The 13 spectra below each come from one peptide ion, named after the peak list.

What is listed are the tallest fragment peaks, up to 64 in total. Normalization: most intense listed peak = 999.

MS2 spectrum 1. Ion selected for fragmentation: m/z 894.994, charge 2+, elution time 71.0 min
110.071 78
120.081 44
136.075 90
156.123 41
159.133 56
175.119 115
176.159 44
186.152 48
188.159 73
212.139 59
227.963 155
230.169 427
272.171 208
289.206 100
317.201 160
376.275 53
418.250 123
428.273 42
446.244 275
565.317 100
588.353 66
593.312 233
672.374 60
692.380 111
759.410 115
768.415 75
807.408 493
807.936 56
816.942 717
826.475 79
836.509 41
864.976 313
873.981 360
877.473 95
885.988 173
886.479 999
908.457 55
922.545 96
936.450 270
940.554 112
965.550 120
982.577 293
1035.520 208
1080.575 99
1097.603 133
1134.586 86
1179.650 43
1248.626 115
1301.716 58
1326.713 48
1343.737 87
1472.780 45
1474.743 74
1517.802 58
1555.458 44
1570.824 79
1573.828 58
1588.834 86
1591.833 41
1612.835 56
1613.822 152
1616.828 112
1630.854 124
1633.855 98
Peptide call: (tmt)-SEFVDEVVNIRPR (prob. 0.99)
Molecular formula: C76[13C]4H130N21[15N]O24 | Intensity explained: 61% | Backbone bonds with an ion: 12 of 12 | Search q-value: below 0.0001 | From protein: Titin (sls, Q9I7U4) | Residues: 1413-1425
Fragment assignments: [(120.081, "F immonium"), (175.119, "y1"), (230.169, "whole tag"), (272.171, "y2"), (289.206, "a1"), (317.201, "b1"), (418.250, "a2"), (428.273, "y3"), (446.244, "b2"), (565.317, "a3"), (593.312, "b3"), (672.374, "y11++"), (692.380, "b4"), (759.410, "b11++"), (807.408, "b5"), (807.936, "b12++"), (836.509, "y7-NH3"), (885.988, "prec-H2O++"), (886.479, "prec-NH3++"), (908.457, "a6"), (936.450, "b6"), (965.550, "y8-NH3"), (982.577, "y8"), (1035.520, "b7"), (1080.575, "y9-NH3"), (1097.603, "y9"), (1134.586, "b8"), (1179.650, "y10-NH3"), (1248.626, "b9"), (1326.713, "y11-NH3"), (1343.737, "y11"), (1472.780, "y12"), (1517.802, "b11")]

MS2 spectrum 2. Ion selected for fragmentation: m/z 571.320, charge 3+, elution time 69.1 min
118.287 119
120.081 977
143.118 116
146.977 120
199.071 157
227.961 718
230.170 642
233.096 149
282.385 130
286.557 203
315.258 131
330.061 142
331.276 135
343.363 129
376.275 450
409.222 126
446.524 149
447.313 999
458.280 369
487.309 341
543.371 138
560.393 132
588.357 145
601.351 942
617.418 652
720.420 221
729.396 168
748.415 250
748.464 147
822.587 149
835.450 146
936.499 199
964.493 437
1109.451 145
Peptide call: (tmt)-VGTNFSEMGLAK(tmt) (prob. 0.99)
Molecular formula: C70[13C]8H128N16[15N]2O22S | Intensity explained: 67% | Backbone bonds with an ion: 9 of 11 | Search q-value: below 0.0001
Fragment assignments: [(120.081, "F immonium"), (230.170, "whole tag"), (376.275, "y1"), (409.222, "y9+++"), (447.313, "y2"), (487.309, "b3"), (543.371, "y3-NH3"), (560.393, "y3"), (601.351, "b4"), (617.418, "y4"), (720.420, "a5"), (748.415, "b5"), (748.464, "y5"), (835.450, "b6"), (936.499, "a7"), (964.493, "b7")]

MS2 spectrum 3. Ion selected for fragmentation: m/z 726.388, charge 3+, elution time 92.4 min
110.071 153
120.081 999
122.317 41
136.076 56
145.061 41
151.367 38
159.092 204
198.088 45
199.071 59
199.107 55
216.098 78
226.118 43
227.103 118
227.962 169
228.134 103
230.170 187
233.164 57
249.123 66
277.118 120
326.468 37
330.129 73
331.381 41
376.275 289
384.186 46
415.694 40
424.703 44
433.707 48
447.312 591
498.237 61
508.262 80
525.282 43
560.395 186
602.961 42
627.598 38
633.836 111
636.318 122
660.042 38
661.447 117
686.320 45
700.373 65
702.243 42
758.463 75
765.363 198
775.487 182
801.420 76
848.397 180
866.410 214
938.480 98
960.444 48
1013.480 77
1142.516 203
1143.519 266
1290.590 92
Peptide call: (tmt)-DYQETFEFINTLAK(tmt) (prob. 0.99)
Molecular formula: C95[13C]8H155N19[15N]2O30 | Intensity explained: 68% | Backbone bonds with an ion: 11 of 13 | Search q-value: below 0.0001
Fragment assignments: [(120.081, "F immonium"), (136.076, "Y immonium"), (198.088, "internal NT-H2O"), (216.098, "internal NT"), (228.134, "internal IN"), (230.170, "whole tag"), (249.123, "internal TF"), (277.118, "internal FE"), (376.275, "y1"), (447.312, "y2"), (508.262, "b2"), (560.395, "y3"), (636.318, "b3"), (661.447, "y4"), (758.463, "y5-NH3"), (765.363, "b4"), (775.487, "y5"), (848.397, "b5-H2O"), (866.410, "b5"), (1013.480, "b6"), (1142.516, "b7"), (1143.519, "b7 isotope")]

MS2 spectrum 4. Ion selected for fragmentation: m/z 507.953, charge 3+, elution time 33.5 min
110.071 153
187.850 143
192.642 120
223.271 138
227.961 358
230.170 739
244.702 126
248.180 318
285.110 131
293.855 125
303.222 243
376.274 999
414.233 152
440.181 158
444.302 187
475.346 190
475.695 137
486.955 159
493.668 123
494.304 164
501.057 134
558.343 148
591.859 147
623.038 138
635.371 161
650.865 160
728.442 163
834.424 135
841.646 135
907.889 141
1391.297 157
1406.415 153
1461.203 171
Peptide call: (tmt)-TINSNQC(cam)VK(tmt) (prob. 0.98)
Molecular formula: C58[13C]8H114N16[15N]2O20S | Intensity explained: 39% | Backbone bonds with an ion: 5 of 8 | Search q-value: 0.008 | From protein: Large ribosomal subunit protein uL6 (RpL9, P50882) | Residues: 3-11
Fragment assignments: [(230.170, "whole tag"), (303.222, "a1"), (376.274, "y1"), (444.302, "b2"), (475.346, "y2"), (558.343, "b3"), (635.371, "y3")]

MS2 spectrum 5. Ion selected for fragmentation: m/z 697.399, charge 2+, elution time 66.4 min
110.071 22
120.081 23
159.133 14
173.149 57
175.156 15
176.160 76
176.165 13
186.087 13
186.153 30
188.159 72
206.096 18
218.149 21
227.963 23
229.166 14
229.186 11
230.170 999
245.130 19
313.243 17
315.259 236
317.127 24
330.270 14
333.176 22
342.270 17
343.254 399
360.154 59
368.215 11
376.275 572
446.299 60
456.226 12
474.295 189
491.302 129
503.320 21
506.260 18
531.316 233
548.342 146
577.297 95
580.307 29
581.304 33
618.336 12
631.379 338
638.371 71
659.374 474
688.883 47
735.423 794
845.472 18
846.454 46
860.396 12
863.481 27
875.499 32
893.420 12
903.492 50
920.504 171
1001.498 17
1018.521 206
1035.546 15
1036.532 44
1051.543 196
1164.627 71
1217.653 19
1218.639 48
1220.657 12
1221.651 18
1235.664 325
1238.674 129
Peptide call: (tmt)-LMGQPFDK(tmt) (prob. 0.99)
Molecular formula: C58[13C]8H106N12[15N]2O16S | Intensity explained: 78% | Backbone bonds with an ion: 7 of 7 | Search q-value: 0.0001 | From protein: Troponin C, isoform 3 (TpnC73F, P47949) | Residues: 42-49
Fragment assignments: [(120.081, "F immonium"), (186.087, "internal GQ"), (230.170, "whole tag"), (245.130, "internal PF"), (315.259, "a1"), (317.127, "internal MGQ"), (343.254, "b1"), (360.154, "internal PFD"), (368.215, "y4++"), (376.275, "y1"), (446.299, "a2"), (474.295, "b2"), (491.302, "y2"), (503.320, "a3"), (531.316, "b3"), (631.379, "a4"), (638.371, "y3"), (659.374, "b4"), (688.883, "prec-NH3++"), (735.423, "y4"), (845.472, "y5-H2O"), (846.454, "y5-NH3"), (863.481, "y5"), (875.499, "a6"), (903.492, "b6"), (920.504, "y6"), (1001.498, "b7-NH3"), (1018.521, "b7"), (1051.543, "y7")]

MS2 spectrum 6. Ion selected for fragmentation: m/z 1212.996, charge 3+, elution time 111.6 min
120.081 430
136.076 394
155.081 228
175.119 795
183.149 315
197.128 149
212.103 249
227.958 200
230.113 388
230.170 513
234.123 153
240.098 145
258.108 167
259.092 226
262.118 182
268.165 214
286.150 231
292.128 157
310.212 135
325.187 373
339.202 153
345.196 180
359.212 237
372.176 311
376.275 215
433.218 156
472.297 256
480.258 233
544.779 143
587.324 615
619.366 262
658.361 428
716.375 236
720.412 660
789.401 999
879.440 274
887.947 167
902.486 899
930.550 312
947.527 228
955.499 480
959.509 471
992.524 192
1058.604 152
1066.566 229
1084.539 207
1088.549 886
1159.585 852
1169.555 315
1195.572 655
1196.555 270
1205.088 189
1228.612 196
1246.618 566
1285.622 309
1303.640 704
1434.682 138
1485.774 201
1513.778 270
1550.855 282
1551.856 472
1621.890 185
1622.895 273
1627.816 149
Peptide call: (tmt)-EIFTPIQEQTASLQTVAPGLLELSNYILYR (prob. 0.90)
Molecular formula: C164[13C]4H267N38[15N]O50 | Intensity explained: 28% | Backbone bonds with an ion: 9 of 29 | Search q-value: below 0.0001 | From protein: Glutactin (Glt, P33438) | Residues: 430-459
Fragment assignments: [(120.081, "F immonium"), (136.076, "Y immonium"), (175.119, "y1"), (230.170, "whole tag"), (268.165, "internal VAP"), (325.187, "internal VAPG"), (339.202, "internal PIQ"), (359.212, "b1"), (472.297, "b2"), (619.366, "b3"), (720.412, "b4"), (930.550, "b6"), (1058.604, "b7"), (1550.855, "y13"), (1551.856, "y13 isotope"), (1621.890, "y14"), (1622.895, "y14 isotope")]

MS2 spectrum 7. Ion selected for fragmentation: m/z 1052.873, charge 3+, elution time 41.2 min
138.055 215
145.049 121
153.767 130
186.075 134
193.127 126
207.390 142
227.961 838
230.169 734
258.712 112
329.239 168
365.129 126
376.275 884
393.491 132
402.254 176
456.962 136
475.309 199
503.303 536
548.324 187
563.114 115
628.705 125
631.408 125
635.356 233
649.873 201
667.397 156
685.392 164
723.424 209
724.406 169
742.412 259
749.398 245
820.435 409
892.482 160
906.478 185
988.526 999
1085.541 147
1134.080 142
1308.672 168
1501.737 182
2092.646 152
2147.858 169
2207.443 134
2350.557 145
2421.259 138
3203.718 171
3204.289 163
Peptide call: (tmt)-TATPPK(tmt)DEANAEQNGGEPAANSGDK(tmt) (prob. 0.99)
Molecular formula: C123[13C]12H217N34[15N]3O49 | Intensity explained: 53% | Backbone bonds with an ion: 12 of 24 | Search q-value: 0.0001 | From protein: Hsc70Cb, isoform G (Hsp110, M9MSL3) | Residues: 792-816
Fragment assignments: [(230.169, "whole tag"), (376.275, "y1"), (402.254, "b2"), (475.309, "a3"), (503.303, "b3"), (548.324, "y3"), (635.356, "y4"), (649.873, "b8++"), (667.397, "internal PPK(tmt)D"), (685.392, "b9++"), (742.412, "b10++"), (749.398, "y5"), (820.435, "y6"), (906.478, "b13++"), (988.526, "y8")]

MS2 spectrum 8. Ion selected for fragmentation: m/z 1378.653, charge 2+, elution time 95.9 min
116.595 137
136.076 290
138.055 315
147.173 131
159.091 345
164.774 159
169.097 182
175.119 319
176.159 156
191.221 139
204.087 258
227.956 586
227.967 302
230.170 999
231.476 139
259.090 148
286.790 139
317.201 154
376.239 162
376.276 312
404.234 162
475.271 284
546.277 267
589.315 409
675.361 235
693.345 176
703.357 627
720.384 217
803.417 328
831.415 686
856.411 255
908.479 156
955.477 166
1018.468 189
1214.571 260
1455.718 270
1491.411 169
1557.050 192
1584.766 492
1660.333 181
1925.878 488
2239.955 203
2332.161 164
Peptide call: (tmt)-SSANNQPEDEIQC(cam)VVYFWQGR (prob. 0.99)
Molecular formula: C117[13C]4H179N32[15N]O39S | Intensity explained: 63% | Backbone bonds with an ion: 14 of 20 | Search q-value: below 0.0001 | From protein: Protein flightless-1 (fliI, Q24020) | Residues: 951-971
Fragment assignments: [(136.076, "Y immonium"), (159.091, "W immonium"), (175.119, "y1"), (230.170, "whole tag"), (317.201, "b1"), (376.239, "a2"), (404.234, "b2"), (475.271, "b3"), (546.277, "y4"), (589.315, "b4"), (675.361, "a5"), (693.345, "y5"), (703.357, "b5"), (803.417, "a6"), (831.415, "b6"), (856.411, "y6"), (955.477, "y7"), (1018.468, "y16-H2O++"), (1214.571, "y9"), (1455.718, "y11"), (1584.766, "y12"), (1925.878, "y15")]

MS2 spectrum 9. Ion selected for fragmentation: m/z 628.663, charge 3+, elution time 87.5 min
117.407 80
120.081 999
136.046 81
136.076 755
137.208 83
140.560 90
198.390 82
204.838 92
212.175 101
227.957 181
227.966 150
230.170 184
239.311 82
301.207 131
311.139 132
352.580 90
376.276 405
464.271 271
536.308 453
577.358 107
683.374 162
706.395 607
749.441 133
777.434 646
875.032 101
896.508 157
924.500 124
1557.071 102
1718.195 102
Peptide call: (tmt)-AYLEAFYNFC(cam)K(tmt) (prob. 0.99)
Molecular formula: C84[13C]8H132N16[15N]2O22S | Intensity explained: 79% | Backbone bonds with an ion: 9 of 10 | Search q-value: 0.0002
Fragment assignments: [(120.081, "F immonium"), (136.076, "Y immonium"), (230.170, "whole tag"), (301.207, "b1"), (311.139, "internal FY"), (376.276, "y1"), (464.271, "b2"), (536.308, "y2"), (577.358, "b3"), (683.374, "y3"), (706.395, "b4"), (749.441, "a5"), (777.434, "b5"), (896.508, "a6"), (924.500, "b6")]

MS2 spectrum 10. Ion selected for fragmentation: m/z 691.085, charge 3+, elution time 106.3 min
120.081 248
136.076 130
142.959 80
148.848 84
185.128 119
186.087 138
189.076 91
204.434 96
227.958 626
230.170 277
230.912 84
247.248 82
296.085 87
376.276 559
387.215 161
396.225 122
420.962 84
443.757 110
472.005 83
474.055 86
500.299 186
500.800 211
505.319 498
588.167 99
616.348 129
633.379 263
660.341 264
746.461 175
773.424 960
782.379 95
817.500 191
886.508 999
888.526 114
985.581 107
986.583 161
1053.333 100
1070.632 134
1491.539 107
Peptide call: (tmt)-TEEALLIALAALQEK(tmt) (prob. 0.99)
Molecular formula: C88[13C]8H165N19[15N]2O28 | Intensity explained: 56% | Backbone bonds with an ion: 9 of 14 | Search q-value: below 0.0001 | From protein: 28S rRNA (uridine-N(3))-methyltransferase (ptch, A1Z830) | Residues: 359-373
Fragment assignments: [(185.128, "internal AL"), (230.170, "whole tag"), (376.276, "y1"), (505.319, "y2"), (616.348, "y3-NH3"), (633.379, "y3"), (660.341, "b4"), (746.461, "y4"), (773.424, "b5"), (817.500, "y5"), (886.508, "b6"), (1070.632, "b8")]

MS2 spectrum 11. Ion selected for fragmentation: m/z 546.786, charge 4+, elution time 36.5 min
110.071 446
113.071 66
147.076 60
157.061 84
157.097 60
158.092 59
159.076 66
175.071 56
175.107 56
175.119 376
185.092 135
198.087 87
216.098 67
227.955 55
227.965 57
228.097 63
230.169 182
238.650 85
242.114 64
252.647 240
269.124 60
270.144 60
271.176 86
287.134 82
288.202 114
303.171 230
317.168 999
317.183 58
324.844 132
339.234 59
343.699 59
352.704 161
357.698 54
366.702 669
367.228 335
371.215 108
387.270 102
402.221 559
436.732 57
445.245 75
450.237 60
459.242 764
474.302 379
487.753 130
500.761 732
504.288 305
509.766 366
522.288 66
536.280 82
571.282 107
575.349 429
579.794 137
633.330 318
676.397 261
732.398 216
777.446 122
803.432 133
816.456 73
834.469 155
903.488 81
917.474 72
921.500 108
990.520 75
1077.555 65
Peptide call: (tmt)-HHEVANTASSSGTTTSVLR (prob. 0.99)
Molecular formula: C87[13C]4H151N28[15N]O33 | Intensity explained: 84% | Backbone bonds with an ion: 16 of 18 | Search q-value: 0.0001 | From protein: Protein amalgam (Ama, P15364) | Residues: 275-293
Fragment assignments: [(110.071, "H immonium"), (147.076, "internal SS-CO"), (157.061, "internal SS-H2O"), (158.092, "y1-NH3"), (159.076, "internal AS"), (175.071, "internal SS"), (175.119, "y1"), (198.087, "internal NT-H2O"), (216.098, "internal NT"), (230.169, "whole tag"), (252.647, "b2++"), (269.124, "internal ANT-H2O"), (271.176, "y2-NH3"), (287.134, "internal ANT"), (288.202, "y2"), (317.168, "b3++"), (339.234, "a1"), (357.698, "b4-H2O++"), (366.702, "b4++"), (367.228, "b1"), (387.270, "y3"), (402.221, "b5++"), (450.237, "b6-H2O++"), (459.242, "b6++"), (474.302, "y4"), (500.761, "b7-H2O++"), (504.288, "b2"), (509.766, "b7++"), (536.280, "b8-H2O++"), (575.349, "y5"), (579.794, "b9-H2O++"), (633.330, "b3"), (676.397, "y6"), (732.398, "b4"), (777.446, "y7"), (803.432, "b5"), (816.456, "y8-H2O"), (834.469, "y8"), (903.488, "y9-H2O"), (917.474, "b6"), (921.500, "y9"), (990.520, "y10-H2O"), (1077.555, "y11-H2O")]

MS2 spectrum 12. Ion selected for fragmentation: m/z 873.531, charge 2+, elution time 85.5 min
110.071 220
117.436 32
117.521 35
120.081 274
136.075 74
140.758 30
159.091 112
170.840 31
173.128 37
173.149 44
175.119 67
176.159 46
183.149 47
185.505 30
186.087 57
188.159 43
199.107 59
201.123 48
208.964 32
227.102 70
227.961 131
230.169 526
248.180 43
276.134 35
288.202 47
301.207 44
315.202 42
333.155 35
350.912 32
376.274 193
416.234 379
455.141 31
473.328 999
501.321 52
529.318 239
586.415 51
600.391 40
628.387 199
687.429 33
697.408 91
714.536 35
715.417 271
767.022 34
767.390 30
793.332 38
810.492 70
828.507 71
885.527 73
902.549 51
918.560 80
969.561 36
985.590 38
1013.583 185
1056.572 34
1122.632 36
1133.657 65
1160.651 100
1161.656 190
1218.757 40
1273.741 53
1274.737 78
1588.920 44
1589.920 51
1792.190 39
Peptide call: (tmt)-ADLVSIGQFIPK(tmt) (prob. 0.99)
Molecular formula: C76[13C]8H138N16[15N]2O21 | Intensity explained: 68% | Backbone bonds with an ion: 11 of 11 | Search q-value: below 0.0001 | From protein: GH11294p (SmydA-1, Q7K561) | Residues: 184-195
Fragment assignments: [(120.081, "F immonium"), (173.128, "internal SI-CO"), (186.087, "internal GQ"), (201.123, "internal SI"), (230.169, "whole tag"), (276.134, "internal QF"), (301.207, "b1"), (333.155, "internal GQF"), (376.274, "y1"), (416.234, "b2"), (473.328, "y2"), (501.321, "a3"), (529.318, "b3"), (586.415, "y3"), (600.391, "a4"), (628.387, "b4"), (687.429, "a5"), (697.408, "b5-H2O"), (715.417, "b5"), (810.492, "b6-H2O"), (828.507, "b6"), (885.527, "b7"), (918.560, "y6"), (985.590, "a8"), (1013.583, "b8"), (1160.651, "b9"), (1273.741, "b10"), (1274.737, "b10 isotope")]

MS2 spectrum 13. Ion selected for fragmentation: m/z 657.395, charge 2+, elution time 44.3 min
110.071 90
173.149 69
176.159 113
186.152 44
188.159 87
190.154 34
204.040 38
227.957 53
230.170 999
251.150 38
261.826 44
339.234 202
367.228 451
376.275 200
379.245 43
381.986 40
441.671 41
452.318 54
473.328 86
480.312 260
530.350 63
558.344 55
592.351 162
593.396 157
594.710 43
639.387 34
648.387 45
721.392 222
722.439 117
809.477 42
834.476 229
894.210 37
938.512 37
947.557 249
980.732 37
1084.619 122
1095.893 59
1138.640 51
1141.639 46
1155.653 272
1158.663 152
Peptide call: (tmt)-HLLESEK(tmt) (prob. 0.99)
Molecular formula: C53[13C]8H102N12[15N]2O17 | Intensity explained: 67% | Backbone bonds with an ion: 6 of 6 | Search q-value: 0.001
Fragment assignments: [(110.071, "H immonium"), (230.170, "whole tag"), (339.234, "a1"), (367.228, "b1"), (376.275, "y1"), (452.318, "a2"), (480.312, "b2"), (592.351, "y3"), (593.396, "b3"), (648.387, "prec-H2O++"), (721.392, "y4"), (722.439, "b4"), (809.477, "b5"), (834.476, "y5"), (938.512, "b6"), (947.557, "y6")]

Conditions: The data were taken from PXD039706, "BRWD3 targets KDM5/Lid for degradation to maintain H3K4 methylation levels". The sample analysed here came from Drosophila melanogaster. Conditions of this sample: material: embryos; time: 18-24 h after egg laying; extract: anti-HA immunoprecipitation; mixed conditions: BRWD3-HA IP and Oregon-R control IP, 3 replicates each. Protease used: trypsin. Instrument = Orbitrap Fusion; fragmentation = HCD.